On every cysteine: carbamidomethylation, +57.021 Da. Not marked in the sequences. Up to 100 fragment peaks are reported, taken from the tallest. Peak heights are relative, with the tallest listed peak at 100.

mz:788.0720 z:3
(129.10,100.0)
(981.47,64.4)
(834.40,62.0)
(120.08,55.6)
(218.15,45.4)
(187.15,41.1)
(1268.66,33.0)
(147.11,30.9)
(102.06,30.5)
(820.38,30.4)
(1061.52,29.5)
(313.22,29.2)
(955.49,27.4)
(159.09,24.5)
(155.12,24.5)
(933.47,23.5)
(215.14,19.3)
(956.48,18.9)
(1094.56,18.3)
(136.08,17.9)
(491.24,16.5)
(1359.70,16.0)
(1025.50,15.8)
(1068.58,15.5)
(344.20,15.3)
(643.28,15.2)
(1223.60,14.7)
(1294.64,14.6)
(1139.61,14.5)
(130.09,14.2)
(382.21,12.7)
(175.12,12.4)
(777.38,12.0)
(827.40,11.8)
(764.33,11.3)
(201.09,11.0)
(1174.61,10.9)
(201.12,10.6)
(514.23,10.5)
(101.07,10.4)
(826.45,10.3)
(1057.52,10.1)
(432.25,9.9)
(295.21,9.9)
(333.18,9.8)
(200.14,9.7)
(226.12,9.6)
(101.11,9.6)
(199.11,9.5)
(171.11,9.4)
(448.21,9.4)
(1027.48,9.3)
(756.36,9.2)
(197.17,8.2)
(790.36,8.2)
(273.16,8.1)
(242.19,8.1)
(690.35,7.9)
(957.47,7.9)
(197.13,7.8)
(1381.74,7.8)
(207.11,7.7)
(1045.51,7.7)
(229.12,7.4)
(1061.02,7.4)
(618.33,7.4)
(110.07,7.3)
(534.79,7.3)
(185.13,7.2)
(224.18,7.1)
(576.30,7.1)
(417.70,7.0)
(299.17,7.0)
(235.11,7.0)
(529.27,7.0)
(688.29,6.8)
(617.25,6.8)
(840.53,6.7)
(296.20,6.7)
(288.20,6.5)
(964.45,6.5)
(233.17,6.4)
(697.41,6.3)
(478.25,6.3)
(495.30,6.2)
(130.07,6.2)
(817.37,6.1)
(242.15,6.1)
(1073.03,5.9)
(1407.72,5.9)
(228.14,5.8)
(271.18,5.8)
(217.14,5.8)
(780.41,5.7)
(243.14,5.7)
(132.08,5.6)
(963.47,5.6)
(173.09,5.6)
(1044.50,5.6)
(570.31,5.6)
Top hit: KLAPTWEELAEIFGSNKDDAK
Probability: 99%
Modifications: none; Molecular formula: C106H164N26O35; Mass error: +3.8 ppm; Matched intensity: 63%; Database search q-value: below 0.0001; Observed mass: 2361.194 Da
Peak identities:
101.11 a1
102.06 imm. E
120.08 imm. F
129.10 y1-H2O
130.09 y1-NH3
147.11 y1
159.09 imm. W
171.11 internal PT-CO
173.09 internal AE-CO
185.13 internal LA
197.13 b4-NH3(2+)
199.11 internal PT
200.14 y2-H2O
201.09 internal AE
201.12 y2-NH3
218.15 y2
224.18 b2-H2O
242.19 b2
243.14 internal EL
295.21 b3-H2O
296.20 b3-NH3
313.22 b3
333.18 y3
417.70 y8(2+)
448.21 y4
478.25 b8(2+)
491.24 y9(2+)
514.23 internal PTWE
534.79 b9(2+)
570.31 b10(2+)
576.30 y5
643.28 internal PTWEE
690.35 y6
697.41 b6
756.36 internal PTWEEL
777.38 y7
817.37 y8-NH3
826.45 b7
834.40 y8
955.49 b8
963.47 y9-H2O
981.47 y9
1025.50 y18(2+)
1061.02 y19(2+)
1068.58 b9
1073.03 b19(2+)
1094.56 y10
1139.61 b10
1223.60 y11
1268.66 b11
1294.64 y12
1381.74 b12
1407.72 y13
Likely interfering peptide: TIGGALQISDNSELR, charge 2, m/z 787.42; its peaks: y1 175.12, b2 215.14, y2 288.20, y7 820.38, y8 933.47, y9 1061.52, y10 1174.61, y13 1359.70

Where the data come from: Derived from Candida albicans. Conditions of this sample: material: isolated mitochondria; extract: FASP trypsin digest. Proteins were subjected to digestion with trypsin. Instrument: LTQ Orbitrap Elite, HCD.